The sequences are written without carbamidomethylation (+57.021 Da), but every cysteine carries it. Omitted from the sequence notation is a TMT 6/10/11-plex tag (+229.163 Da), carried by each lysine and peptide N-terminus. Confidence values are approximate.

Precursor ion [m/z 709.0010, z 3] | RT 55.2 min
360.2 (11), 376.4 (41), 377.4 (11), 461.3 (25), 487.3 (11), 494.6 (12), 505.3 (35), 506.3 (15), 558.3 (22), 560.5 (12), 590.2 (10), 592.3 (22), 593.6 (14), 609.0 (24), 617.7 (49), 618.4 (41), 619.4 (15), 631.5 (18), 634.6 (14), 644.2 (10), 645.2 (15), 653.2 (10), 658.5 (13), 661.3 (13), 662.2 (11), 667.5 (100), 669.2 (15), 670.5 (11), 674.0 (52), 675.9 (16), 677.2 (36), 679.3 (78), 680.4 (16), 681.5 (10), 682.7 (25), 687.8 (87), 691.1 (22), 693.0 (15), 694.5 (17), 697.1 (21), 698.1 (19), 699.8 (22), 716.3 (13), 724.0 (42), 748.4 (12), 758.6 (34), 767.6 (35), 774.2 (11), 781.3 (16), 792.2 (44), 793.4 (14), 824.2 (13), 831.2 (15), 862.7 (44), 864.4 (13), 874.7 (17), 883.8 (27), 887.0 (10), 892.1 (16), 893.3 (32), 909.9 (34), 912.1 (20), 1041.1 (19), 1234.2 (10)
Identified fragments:
y3 +ANR: 360.2
y4 +T: 461.3
y5 +M: 592.3
y6 +S: 679.3
y7 +I: 792.2
b2 +QE: 487.3
b3 +A: 558.3
b8^2+: 560.5
b9^2+ +D: 617.7
b10^2+ +V: 667.5
b11^2+ +I: 724.0
b12^2+ +S: 767.6
y6-18: 661.3
b9-18^2+: 609.0
b10-18^2+: 658.5
b12-18^2+: 758.6
b15-18^2+: 909.9
y6 iso1: 680.4
y7 iso1: 793.4
First choice: QEASADCQDVISMTANR, 0.99
Calculated monoisotopic mass: 2123.9779 Da
Mass error: +1.6 ppm
Matched intensity: 39%
Bonds covered: 9 of 16
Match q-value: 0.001
Organism: Homo sapiens

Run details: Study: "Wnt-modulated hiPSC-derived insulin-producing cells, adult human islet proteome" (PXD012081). Organism of origin: Homo sapiens. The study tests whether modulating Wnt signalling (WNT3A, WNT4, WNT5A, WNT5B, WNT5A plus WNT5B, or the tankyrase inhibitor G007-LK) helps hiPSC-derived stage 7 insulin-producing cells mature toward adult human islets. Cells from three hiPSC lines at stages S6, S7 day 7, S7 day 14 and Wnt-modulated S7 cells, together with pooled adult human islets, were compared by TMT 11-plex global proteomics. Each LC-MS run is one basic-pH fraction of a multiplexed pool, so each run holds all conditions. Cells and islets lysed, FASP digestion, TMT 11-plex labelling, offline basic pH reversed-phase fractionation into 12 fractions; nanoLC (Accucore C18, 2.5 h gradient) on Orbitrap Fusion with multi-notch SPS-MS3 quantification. Recorded for this sample: run type: fraction series; material: hiPSC-derived pancreatic endocrine cells and adult pancreatic islets (mixed in TMT pool); extract: basic pH reversed-phase peptide fraction. The proteins had been digested by trypsin. Mass spectrometer: Orbitrap Fusion. Fragmentation method: CID. Low-resolution MS/MS; allow 0.5 m/z on fragment masses.